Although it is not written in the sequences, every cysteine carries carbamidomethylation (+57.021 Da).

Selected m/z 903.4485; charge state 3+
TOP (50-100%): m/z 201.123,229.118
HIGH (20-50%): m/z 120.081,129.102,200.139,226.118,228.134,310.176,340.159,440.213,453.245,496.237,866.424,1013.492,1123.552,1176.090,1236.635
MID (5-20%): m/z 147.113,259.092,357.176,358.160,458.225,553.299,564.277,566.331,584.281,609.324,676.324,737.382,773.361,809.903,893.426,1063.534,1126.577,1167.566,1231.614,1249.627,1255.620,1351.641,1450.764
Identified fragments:
147.113,y1
310.176,y2
496.237,y4
609.324,y5
737.382,y6
866.424,y7
1013.492,y8
1126.577,y9
1255.620,y10
893.426,y14++
1063.534,y17++
1176.090,y19++
229.118,b2
358.160,b3
129.102,y1-H2O
1167.566,y19-NH3++
1231.614,y20-H2O++
201.123,a2
200.139,internal-NL-CO
226.118,internal-PQ
228.134,internal-NL
259.092,internal-EE
340.159,internal-PQN
453.245,internal-PQNL
566.331,internal-PQNLI
120.081,F immonium
What it could be:
1. VEEPQNLIKQNCELFEQLGEYK	almost certain, 99%
Modified residues: only the fixed ones
Molecular formula: C119H186N30O40S
Calculated monoisotopic mass: 2707.3163 Da
Precursor error: +2.7 ppm
Explained intensity: 76%
Bonds covered: 13 of 21
Protein: Albumin (ALB, P02768)
Position in protein: 405-426
Organism: Homo sapiens
Stretches of unproven order: V1-E2, P4-Q5, N6-I8, K9-C12, G19-E20

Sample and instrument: Taxonomy: Homo sapiens. Recorded for this sample: material: urine; clinical group: healthy; extract: protein fraction (ultrafiltration retentate, digested); fraction: fraction 6; method: LC-MS/MS, Q Exactive. Spectra were acquired by HCD fragmentation.